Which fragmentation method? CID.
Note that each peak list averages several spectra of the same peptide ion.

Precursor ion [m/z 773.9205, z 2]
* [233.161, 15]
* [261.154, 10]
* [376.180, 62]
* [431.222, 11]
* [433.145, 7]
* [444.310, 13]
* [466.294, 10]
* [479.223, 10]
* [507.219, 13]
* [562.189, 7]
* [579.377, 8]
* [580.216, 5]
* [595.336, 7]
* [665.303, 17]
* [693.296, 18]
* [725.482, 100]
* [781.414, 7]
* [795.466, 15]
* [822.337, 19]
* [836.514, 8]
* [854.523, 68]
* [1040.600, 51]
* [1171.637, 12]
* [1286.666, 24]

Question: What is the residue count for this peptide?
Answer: 13 residues long.

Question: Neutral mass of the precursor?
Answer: 1545.826 Da, from (m/z − 1.00728) × 2.

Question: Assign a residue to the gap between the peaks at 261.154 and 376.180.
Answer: The match is aspartate (D): gap 115.026, residue mass 115.027.

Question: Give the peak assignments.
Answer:
444.31 → y4
725.48 → y7
854.52 → y8
1040.60 → y9
1171.64 → y10
1286.67 → y11
261.15 → b2
376.18 → b3
507.22 → b4
693.30 → b5
822.34 → b6
836.51 → y8-H2O
233.16 → a2
479.22 → a4
665.30 → a5
433.15 → internal-DMW
466.29 → internal-PAILA
562.19 → internal-DMWE
579.38 → internal-PAILAI

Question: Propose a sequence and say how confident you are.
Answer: FLDMWEPAILAIK, 99%

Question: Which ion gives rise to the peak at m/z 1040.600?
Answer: The peak at m/z 1040.600 is assigned to y9, which represents the last 9 residues (WEPAILAIK), charge 1+.

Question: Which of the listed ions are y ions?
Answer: y4, y7, y8, y9, y10 and y11.

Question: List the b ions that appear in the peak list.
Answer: b2, b3, b4, b5 and b6.